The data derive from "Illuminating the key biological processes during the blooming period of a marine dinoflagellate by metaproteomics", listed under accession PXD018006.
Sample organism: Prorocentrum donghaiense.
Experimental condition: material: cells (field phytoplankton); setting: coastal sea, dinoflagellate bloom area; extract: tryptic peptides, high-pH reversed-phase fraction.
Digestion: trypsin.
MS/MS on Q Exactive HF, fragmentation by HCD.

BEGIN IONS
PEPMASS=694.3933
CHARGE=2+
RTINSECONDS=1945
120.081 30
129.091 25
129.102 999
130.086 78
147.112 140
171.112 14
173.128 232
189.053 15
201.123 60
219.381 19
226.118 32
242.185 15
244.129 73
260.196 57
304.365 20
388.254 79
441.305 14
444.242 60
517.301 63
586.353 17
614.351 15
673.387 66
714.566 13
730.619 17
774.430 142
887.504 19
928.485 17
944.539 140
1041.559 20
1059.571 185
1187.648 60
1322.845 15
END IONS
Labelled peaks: 129.102: y1-H2O, 173.128: a2, 1059.571: y11, 774.430: y8, 147.112: y1, 944.539: y10, 130.086: y1-NH3, 244.129: internal-KD, 444.242: b4, 1187.648: y12, 201.123: b2, 260.196: y2, 1041.559: y11-H2O, 887.504: y9, 586.353: a6, 614.351: b6, 242.185: y2-H2O, 171.112: internal-GI
Proposed peptide: SLKDGISGVEAALK
Confidence in the match: secure
Modifications: none | Precursor mass error: +0.1 ppm | Bonds covered: 7 of 13 | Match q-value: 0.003 | Protein match: Uncharacterized protein (PCOR1329_LOCUS41944, A0ABN9TTR1) | Residues: 560-573 | Order taken from the database: S1-L2, S7-A12